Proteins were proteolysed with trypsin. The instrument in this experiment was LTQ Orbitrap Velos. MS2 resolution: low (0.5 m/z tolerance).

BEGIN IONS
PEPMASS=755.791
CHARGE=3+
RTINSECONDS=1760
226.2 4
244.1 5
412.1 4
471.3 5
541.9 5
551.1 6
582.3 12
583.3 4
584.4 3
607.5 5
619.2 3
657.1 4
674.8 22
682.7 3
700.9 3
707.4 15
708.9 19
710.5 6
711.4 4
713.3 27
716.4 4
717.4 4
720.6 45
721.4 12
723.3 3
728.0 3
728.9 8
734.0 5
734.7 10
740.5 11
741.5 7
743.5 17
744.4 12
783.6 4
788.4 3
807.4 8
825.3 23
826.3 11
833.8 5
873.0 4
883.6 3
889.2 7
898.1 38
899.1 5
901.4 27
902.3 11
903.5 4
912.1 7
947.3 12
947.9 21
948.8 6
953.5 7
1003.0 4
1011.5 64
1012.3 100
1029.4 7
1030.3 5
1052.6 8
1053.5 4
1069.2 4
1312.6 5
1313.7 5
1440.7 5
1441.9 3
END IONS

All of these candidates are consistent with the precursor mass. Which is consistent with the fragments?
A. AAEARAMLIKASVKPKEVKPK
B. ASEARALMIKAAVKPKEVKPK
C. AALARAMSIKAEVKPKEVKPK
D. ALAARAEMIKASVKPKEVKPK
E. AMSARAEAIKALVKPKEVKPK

E
Counting the matched b and y ions gives 17 for A, 16 for B, 15 for C, 15 for D and 23 for E.

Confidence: almost certain
Ions assigned: 1011.5 b19²⁺, 720.6 b14²⁺, 898.1 b17²⁺, 901.4 b9, 825.3 y7, 674.8 b19³⁺ or y12-NH3²⁺, 947.9 b18²⁺, 707.4 b20³⁺, 582.3 y5-H2O, 826.3 y7 iso1, 902.3 b9 iso1, 1052.6 y9, 807.4 y7-H2O, 1029.4 b10, 953.5 y8, 710.5 y6-H2O, 1440.7 b14, 471.3 y4, 1030.3 b10 iso1, 607.5 b12²⁺, 244.1 y2, 1312.6 b13, 1313.7 b13 iso1, 1053.5 y9 iso1, 1441.9 b14 iso1, 788.4 b8